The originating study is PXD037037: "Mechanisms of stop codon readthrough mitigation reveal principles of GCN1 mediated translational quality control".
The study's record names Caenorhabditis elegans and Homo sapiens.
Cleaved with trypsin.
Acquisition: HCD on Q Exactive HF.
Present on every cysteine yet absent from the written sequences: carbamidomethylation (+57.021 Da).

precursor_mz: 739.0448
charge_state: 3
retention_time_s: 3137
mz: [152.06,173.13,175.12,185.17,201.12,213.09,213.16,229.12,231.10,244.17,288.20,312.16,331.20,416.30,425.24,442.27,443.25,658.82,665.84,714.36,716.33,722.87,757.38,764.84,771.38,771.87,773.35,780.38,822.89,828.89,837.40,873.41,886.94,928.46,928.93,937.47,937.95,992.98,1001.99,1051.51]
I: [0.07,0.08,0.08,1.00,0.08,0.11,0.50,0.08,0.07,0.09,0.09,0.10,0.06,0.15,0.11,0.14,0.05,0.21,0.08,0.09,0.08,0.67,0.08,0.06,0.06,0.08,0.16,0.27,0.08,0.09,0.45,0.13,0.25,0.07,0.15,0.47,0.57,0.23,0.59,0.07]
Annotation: y3 +IRK at 416.30, y10++ at 665.84, y11++ +N at 722.87, y12++ +N(deam) at 780.38, y13++ +N at 837.40, y14++ +V at 886.94, y15++ +T at 937.47, y16++ +E at 1001.99, y17++ +V at 1051.51, b2 +LV at 213.16, b4 +ET at 443.25, b7 +VNN(deam) at 771.38, y11-NH3++ at 714.36, y12-NH3++ at 771.87, y13-NH3++ at 828.89, y15-H2O++ at 928.46, y15-NH3++ at 928.93, y16-H2O++ at 992.98, b4-H2O at 425.24, a2 at 185.17, internal-TV-CO at 173.13, internal-TV at 201.12, internal-ET-H2O at 213.09, internal-VE at 229.12, internal-ET at 231.10
Candidate: LVETVNN(deam)NFSERHEEIRK
Certainty: fairly high
Modifications: deamidation on N7 | Elemental formula: C94H151N29O33 | Mass error: +4.4 ppm | Matched intensity: 75% | Bond coverage: 9 of 17 | Organism: Caenorhabditis elegans | Residues whose order the peaks leave open: F9-E15, I16-K18